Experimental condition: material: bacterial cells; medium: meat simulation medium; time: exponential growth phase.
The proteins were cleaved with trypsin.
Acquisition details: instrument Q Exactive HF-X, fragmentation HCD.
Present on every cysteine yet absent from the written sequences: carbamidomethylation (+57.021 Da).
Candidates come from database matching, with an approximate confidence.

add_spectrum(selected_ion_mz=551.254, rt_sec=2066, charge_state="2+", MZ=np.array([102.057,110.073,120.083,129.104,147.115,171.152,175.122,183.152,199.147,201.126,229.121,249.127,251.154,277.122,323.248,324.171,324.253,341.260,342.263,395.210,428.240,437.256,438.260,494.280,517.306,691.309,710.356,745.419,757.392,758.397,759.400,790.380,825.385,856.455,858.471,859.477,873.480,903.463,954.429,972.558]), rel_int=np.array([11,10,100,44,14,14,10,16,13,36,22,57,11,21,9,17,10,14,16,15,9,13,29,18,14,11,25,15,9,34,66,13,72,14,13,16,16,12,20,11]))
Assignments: 102.06 imm. E, 120.08 imm. F, 175.12 y(1), 249.13 a(2), 277.12 b(2), 395.21 y(3), 494.28 y(4), 710.36 y(6), 825.39 y(7), 954.43 y(8)
Leading candidate: FEDSEVGYR
Confidence in the match: very strong
Mods: none
Chemical formula: C48H68N12O18
Monoisotopic mass: 1100.4775 Da
Explained intensity: 39%
Protein: Ribosome biogenesis GTPase A (ylqF, A0A1D2LWK7)
Location: 180-188
Protein's organism: Brochothrix thermosphacta
Measured neutral mass: 1100.493 Da